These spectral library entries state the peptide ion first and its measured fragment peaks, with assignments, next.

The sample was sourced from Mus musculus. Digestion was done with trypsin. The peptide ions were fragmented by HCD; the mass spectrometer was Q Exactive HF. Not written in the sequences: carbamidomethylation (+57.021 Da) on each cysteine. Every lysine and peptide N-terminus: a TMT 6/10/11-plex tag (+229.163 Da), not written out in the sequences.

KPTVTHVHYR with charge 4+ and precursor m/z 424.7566
[110.072, 9999] imm. H
[112.087, 442] imm. R-NH3
[115.087, 371]
[116.071, 322]
[136.076, 801] imm. Y
[157.125, 286]
[158.092, 762] y1-NH3
[166.061, 436]
[171.113, 270] internal-PT-CO
[173.129, 224]
[173.150, 277]
[175.119, 3081] y1
[188.160, 285]
[199.108, 268] internal-PT
[208.168, 585]
[209.139, 441] internal-HV-CO
[230.170, 3740] cleaved tag
[237.134, 815] internal-HV
[238.124, 1448] y3++
[248.181, 975]
[248.643, 293]
[273.134, 482] internal-HY-CO
[280.220, 792]
[294.217, 577] b1++
[301.129, 588] internal-HY
[301.886, 639]
[321.155, 378] y2-NH3
[338.182, 1642] y2
[371.255, 278]
[376.275, 1389]
[379.270, 646]
[392.743, 317]
[393.245, 4785]
[393.267, 1712] b3++
[415.250, 426]
[420.788, 274]
[428.303, 249]
[428.804, 2001]
[432.312, 253]
[433.310, 216]
[440.204, 289]
[442.802, 1629] b4++
[458.214, 635] y3-NH3
[471.313, 486]
[471.331, 218]
[475.241, 3071] y3
[479.328, 1002]
[484.321, 873] b5-H2O++
[493.325, 1369] b5++
[505.318, 294]
[528.334, 399]
[547.858, 374]
[558.795, 339]
[560.298, 406]
[561.855, 238] b6++
[574.309, 1644] y4
[587.428, 699] b1
[628.357, 326]
[630.367, 325]
[660.405, 241]
[711.370, 493] y5
[785.529, 238] b3
[812.415, 465] y6
[985.643, 268] b5
Confidence in the match: very strong, 99%

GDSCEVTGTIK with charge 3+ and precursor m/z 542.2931
[102.055, 2898] imm. E
[110.072, 384]
[113.071, 235]
[116.017, 1261]
[133.043, 763] imm. C(cam)
[136.076, 208]
[141.066, 205] internal-TG-H2O
[159.077, 843] internal-TG
[169.133, 330]
[173.128, 230] internal-VT-CO
[173.150, 209]
[175.119, 261]
[183.113, 725] internal-VT-H2O
[187.144, 767]
[199.071, 920]
[201.123, 674] internal-VT
[226.155, 296]
[230.170, 3393] cleaved tag
[231.132, 199]
[242.114, 519] internal-TGT-H2O
[244.637, 242]
[248.181, 291]
[260.124, 286] internal-TGT
[261.629, 232]
[270.634, 613]
[287.192, 346] b1
[290.080, 239] internal-CE
[301.881, 349]
[312.155, 301]
[315.213, 435] y4-H2O++
[327.203, 239]
[359.249, 207] y1-NH3
[375.272, 339]
[376.276, 9164] y1
[402.219, 2483] b2
[461.256, 539] a3
[471.240, 452] b3-H2O
[473.328, 239]
[488.267, 568]
[489.251, 2961] b3
[489.360, 3789] y2
[489.724, 207]
[506.277, 1797]
[540.261, 197]
[558.272, 3589]
[572.397, 247] y3-H2O
[590.408, 1615] y3
[603.276, 191]
[621.286, 2744] a4
[629.419, 1137] y4-H2O
[631.271, 306] b4-H2O
[647.429, 3523] y4
[648.278, 185]
[649.281, 4965] b4
[687.315, 513]
[730.466, 1304] y5-H2O
[748.477, 2646] y5
[749.326, 244]
[750.329, 5610] a5
[777.321, 394]
[778.324, 9999] b5
[849.397, 937] a6
[877.392, 960] b6
[1118.500, 292] b9-H2O
Confidence in the match: very strong, 99%

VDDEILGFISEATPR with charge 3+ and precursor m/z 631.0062
[102.055, 374] imm. E
[103.055, 407]
[104.053, 221]
[112.087, 238] imm. R-NH3
[115.087, 257]
[120.081, 7402] imm. F
[136.076, 388]
[140.082, 326]
[158.092, 328] y1-NH3
[171.113, 264] internal-LG
[175.119, 1036] y1
[177.102, 659] internal-GF-CO
[189.087, 270] internal-SE-CO
[201.123, 271] internal-IS
[205.097, 325] internal-GF
[212.139, 317]
[217.082, 609] internal-SE
[230.170, 976] cleaved tag
[233.165, 624]
[255.145, 2585] y2-NH3
[272.171, 1506] y2
[288.119, 495] internal-SEA
[301.244, 444] a1
[312.166, 257]
[318.181, 303] internal-LGF
[329.193, 284]
[329.238, 843] b1
[356.192, 252] y3-NH3
[364.222, 266]
[371.156, 238]
[373.219, 674] y3
[376.275, 771]
[400.230, 369]
[426.246, 402] y4-H2O
[444.257, 1572] y4
[499.344, 1149]
[558.289, 224]
[559.292, 4567] b3
[562.355, 864]
[573.299, 1172] y5
[602.389, 384]
[603.337, 235]
[616.305, 517]
[629.381, 281]
[642.320, 485] y6-H2O
[660.332, 6367] y6
[687.332, 478]
[688.335, 9999] b4
[725.418, 345]
[755.408, 273] y7-H2O
[773.419, 3230] y7
[783.409, 377] b5-H2O
[800.415, 314]
[801.419, 5981] b5
[872.487, 288]
[886.508, 265] a6
[914.503, 1350] b6
[920.483, 782] y8
[933.479, 316]
[959.495, 268] y9-H2O
[971.524, 3769] b7
[977.504, 2629] y9
[1090.594, 953] y10
[1118.593, 492] b8
Confidence in the match: very strong, 99%

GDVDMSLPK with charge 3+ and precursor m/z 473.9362
[104.053, 1551] imm. M
[110.071, 200]
[120.081, 203]
[158.092, 135]
[159.092, 306]
[163.148, 142]
[173.129, 408]
[173.149, 221]
[175.119, 453]
[181.159, 668]
[186.153, 175]
[188.160, 138]
[201.069, 529] internal-MS-H2O
[211.639, 133]
[215.139, 147]
[216.142, 358]
[219.080, 135] internal-MS
[229.167, 125]
[230.170, 2649] cleaved tag
[237.168, 1939] y2++
[243.638, 274]
[248.181, 176]
[287.191, 212] b1
[298.086, 130]
[301.884, 825]
[315.202, 135]
[316.096, 263]
[317.203, 127]
[319.209, 235]
[330.233, 303]
[330.270, 144]
[375.200, 439]
[375.272, 189]
[376.276, 4967] y1
[377.206, 148]
[386.260, 161]
[401.215, 123]
[402.218, 3207] b2
[450.266, 235]
[465.276, 194]
[472.325, 393]
[489.359, 494]
[501.287, 1893] b3
[514.264, 443]
[518.313, 294]
[523.345, 317]
[544.329, 434]
[586.413, 202] y3
[590.407, 131]
[598.304, 167] b4-H2O
[615.311, 510]
[616.314, 9999] b4
[641.346, 137]
[673.444, 128] y4
[709.424, 195]
[719.360, 498] a5
[732.366, 229]
[747.354, 2219] b5
[749.393, 772]
[790.392, 122]
[804.375, 150]
[806.391, 1252] a6
[816.376, 3495] b6-H2O
[834.386, 1482] b6
Confidence in the match: very strong, 99%